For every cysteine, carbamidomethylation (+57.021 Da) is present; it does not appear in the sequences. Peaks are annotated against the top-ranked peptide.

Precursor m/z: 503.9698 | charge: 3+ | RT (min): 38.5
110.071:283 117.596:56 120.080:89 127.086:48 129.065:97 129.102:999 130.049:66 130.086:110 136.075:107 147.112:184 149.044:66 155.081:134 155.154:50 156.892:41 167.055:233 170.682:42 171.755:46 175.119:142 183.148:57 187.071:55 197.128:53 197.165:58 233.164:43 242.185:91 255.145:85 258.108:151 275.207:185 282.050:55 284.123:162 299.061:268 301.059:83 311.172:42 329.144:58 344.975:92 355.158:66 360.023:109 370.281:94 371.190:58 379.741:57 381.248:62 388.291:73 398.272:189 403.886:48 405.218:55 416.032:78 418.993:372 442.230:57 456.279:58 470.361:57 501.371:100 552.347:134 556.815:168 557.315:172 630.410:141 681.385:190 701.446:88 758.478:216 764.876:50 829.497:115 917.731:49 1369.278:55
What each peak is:
147.11,y1 +K
275.21,y2 +K
388.29,y3 +L
501.37,y4 +L
630.41,y5 +E
701.45,y6 +A
758.48,y7 +G
379.74,y7++
829.50,y8 +A
556.82,y11++ +PGE
242.19,b2 +KI
398.27,b4 +GV
552.35,b6 +PG
681.39,b7 +E
129.10,y1-H2O
130.09,y1-NH3
370.28,y3-H2O
381.25,b4-NH3
258.11,internal GEA
284.12,internal PGE
311.17,internal GVPG
329.14,internal EAGA
355.16,internal PGEA
371.19,internal GAEL
557.32,y11++ M+1
Peptide candidates: {"KIGVPGEAGAELLKK": 0.99}
Modifications: none
Chemical formula: C68H120N18O20
Matched intensity: 54%
Bond coverage: 11 of 14
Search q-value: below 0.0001
Organism: Nitrospira moscoviensis

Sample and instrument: Source species: Nitrospira moscoviensis. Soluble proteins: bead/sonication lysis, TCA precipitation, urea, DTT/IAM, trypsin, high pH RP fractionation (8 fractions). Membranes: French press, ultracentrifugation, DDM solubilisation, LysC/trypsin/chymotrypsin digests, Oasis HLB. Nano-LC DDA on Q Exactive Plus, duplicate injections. Experimental condition: run type: fraction series; strain: M-1; genome: NZ_CP011801.1; material: cells; medium: NOB mineral salts medium with nitrite; setting: membrane bioreactor, steady state; extract: soluble protein fraction, high pH reversed-phase fractionated; fraction: high pH fraction 8. Protein digestion was performed with trypsin.